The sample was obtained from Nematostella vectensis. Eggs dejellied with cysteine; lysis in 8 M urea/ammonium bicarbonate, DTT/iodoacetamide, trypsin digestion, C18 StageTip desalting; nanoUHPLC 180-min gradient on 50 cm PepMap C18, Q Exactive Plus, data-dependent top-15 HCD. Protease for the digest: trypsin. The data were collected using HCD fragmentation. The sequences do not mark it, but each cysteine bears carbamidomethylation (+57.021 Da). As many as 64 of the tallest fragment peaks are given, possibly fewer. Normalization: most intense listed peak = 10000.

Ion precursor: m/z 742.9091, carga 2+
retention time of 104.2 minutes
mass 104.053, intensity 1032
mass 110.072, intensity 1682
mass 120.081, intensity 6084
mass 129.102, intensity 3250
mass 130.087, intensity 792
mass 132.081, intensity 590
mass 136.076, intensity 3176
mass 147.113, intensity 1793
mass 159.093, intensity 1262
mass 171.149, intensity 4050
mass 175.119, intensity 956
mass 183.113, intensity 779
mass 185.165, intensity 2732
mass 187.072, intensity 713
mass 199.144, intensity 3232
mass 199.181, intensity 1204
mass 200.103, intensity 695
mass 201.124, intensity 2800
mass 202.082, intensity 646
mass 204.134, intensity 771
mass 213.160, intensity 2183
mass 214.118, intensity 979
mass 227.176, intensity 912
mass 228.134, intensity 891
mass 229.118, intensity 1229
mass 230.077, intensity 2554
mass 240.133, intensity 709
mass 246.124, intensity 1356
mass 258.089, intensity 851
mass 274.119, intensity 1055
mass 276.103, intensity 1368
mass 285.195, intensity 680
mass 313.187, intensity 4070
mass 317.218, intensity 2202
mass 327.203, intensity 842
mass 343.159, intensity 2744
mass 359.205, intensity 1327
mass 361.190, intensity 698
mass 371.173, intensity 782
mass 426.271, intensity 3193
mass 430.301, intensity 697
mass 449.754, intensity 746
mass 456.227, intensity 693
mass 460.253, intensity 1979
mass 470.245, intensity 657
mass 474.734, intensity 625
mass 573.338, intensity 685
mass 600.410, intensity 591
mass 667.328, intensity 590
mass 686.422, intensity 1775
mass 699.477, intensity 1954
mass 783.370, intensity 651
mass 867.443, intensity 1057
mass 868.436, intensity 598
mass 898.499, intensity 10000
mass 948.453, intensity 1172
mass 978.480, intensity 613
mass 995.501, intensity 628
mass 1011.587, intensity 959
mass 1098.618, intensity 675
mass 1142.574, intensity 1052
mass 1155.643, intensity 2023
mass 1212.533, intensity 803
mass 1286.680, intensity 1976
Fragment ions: 104.053 imm. M | 171.149 a2 | 175.119 y1 | 199.144 b2 | 276.103 internal MGS | 359.205 y3 | 449.754 y8²⁺ | 456.227 b5-H2O | 460.253 y4 | 573.338 y5 | 686.422 y6 | 898.499 y8 | 1011.587 y9 | 1098.618 y10 | 1155.643 y11 | 1286.680 y12
Leading candidate: VVMGSLPDLITPSR 0.99
Mods: none
Formula: C65H113N17O20S
Calculated mass: 1483.8069 Da
Error: -2.2 ppm
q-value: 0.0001
Protein match: RRM domain-containing protein (NEMVEDRAFT_v1g241400, A7RXQ2)
Taxon: Nematostella vectensis
Precursor neutral mass: 1483.804 Da
Stretches of unproven order: P7-D8, P12-S13